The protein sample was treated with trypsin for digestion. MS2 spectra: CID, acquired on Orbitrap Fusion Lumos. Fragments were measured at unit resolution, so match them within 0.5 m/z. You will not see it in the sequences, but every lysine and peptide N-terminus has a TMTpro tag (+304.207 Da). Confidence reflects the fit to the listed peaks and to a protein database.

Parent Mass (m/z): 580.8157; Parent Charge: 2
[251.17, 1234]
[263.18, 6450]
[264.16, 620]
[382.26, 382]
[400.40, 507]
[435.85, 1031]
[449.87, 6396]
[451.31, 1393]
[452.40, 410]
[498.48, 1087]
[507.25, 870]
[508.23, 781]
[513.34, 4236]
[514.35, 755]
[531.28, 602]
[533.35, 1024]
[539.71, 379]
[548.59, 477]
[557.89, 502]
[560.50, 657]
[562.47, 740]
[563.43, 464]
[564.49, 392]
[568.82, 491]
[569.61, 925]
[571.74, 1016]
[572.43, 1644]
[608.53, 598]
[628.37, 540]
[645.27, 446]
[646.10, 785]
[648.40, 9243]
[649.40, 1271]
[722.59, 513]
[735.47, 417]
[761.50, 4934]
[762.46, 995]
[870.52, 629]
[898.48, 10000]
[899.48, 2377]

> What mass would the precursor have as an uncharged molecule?
1159.617 Da, calculated as (m/z − 1.00728) × 2.

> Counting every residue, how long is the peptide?
The peptide has 7 residues.

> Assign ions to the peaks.
263.18 y2 | 513.34 y4 | 628.37 y5 | 533.35 b2 | 648.40 b3 | 761.50 b4 | 898.48 b5 | 449.87 b5++ | 498.48 b6++ | 382.26 y3-H2O | 870.52 a5 | 571.74 p-H2O++ | 514.35 y4 13C | 649.40 b3 13C | 762.46 b4 13C | 899.48 b5 13C

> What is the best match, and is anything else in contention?
LDDIHPF, very strong

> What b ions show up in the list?
b2, b3, b4, b5 and b6.

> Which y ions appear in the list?
y2, y4 and y5.

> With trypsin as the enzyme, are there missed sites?
None.

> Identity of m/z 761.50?
The m/z 761.50 peak is b4, meaning the first 4 residues (LDDI), charge 1+.